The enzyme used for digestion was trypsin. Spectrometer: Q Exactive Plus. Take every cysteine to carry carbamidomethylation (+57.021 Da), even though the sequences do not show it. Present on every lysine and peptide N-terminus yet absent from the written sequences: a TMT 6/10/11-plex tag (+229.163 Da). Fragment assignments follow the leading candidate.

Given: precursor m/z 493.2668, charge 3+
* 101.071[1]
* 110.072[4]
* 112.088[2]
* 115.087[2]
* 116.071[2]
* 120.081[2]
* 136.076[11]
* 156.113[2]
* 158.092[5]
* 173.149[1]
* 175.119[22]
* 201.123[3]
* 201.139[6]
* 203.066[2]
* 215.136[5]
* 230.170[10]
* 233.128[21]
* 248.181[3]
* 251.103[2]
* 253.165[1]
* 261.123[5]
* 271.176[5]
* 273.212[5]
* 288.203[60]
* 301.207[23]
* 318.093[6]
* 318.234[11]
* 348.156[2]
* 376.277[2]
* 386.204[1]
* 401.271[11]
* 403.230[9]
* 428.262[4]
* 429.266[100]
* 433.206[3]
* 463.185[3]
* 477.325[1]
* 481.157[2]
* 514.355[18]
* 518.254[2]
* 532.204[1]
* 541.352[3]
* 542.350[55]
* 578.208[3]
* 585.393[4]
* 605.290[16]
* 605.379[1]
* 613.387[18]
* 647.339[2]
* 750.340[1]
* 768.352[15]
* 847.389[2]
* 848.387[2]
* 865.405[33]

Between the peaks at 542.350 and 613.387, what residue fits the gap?
The observed gap, 71.037, agrees with the residue mass of alanine (A), 71.037.

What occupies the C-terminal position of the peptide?
Arginine, i.e. R.

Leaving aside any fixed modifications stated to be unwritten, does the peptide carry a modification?
None.

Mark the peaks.
429.266 = b2, 288.203 = y2, 542.350 = b3, 865.405 = y7, 301.207 = b1, 175.119 = y1, 233.128 = internal PY-CO, 613.387 = b4, 514.355 = a3, 605.290 = y5, 768.352 = y6, 401.271 = a2, 136.076 = imm(Y), 230.170 = intact tag, 403.230 = y3, 318.093 = internal SDD, 273.212 = a1, 158.092 = y1-NH3, 261.123 = internal PY, 271.176 = y2-NH3, 585.393 = a4, 578.208 = internal PYSDD, 433.206 = y7^2, 463.185 = internal PYSD, 518.254 = y4, 203.066 = internal SD, 481.157 = internal YSDD, 251.103 = internal YS, 112.088 = imm(R-NH3), 348.156 = internal PYS, 847.389 = y7-H2O, 386.204 = y3-NH3, 750.340 = y6-H2O, 101.071 = imm(Q)

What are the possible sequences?
AQLAPYSDDLR
Chance of being right: 99%

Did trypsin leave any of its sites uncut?
No, none.

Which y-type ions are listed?
y1, y2, y3, y4, y5, y6 and y7.